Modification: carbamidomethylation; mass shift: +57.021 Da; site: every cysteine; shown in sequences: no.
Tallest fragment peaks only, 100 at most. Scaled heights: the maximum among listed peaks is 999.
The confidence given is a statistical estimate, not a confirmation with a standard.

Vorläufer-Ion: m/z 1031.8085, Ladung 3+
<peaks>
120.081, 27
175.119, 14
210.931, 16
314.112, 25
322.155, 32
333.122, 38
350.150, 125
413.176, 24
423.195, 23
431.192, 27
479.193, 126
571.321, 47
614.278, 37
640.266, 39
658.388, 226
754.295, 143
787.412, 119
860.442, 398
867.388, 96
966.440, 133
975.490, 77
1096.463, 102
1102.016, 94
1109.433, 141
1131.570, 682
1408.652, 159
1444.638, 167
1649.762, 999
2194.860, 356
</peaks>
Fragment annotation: y1 175.12, y5 658.39, y7 860.44, y8 975.49, y10 1131.57, y12 1408.65, y15 1649.76, b2 350.15, b3 479.19, b12 1444.64, a2 322.16, internal HGID 423.20, internal W(+15.99)EV 431.19, immonium F 120.08
Candidate sequences:
#1 FW(+15.99)EVISDEHGIDPSGNYVGDSDLQLER - tentative
Observed mass: 3092.404 Da

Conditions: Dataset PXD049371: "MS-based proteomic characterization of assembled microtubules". Taxonomy: Bos taurus. The study examines whether GDP-tubulin can assemble into microtubules. Proteomics compares the protein content of tubulin purified from bovine brain (Total) with microtubules grown from stable GMPCPP seeds in the presence of GDP-tubulin or GTP-tubulin. Experimental condition: material: purified brain tubulin; treatment: none (purified tubulin). Digestion enzyme: trypsin. These spectra were measured on Q Exactive HF.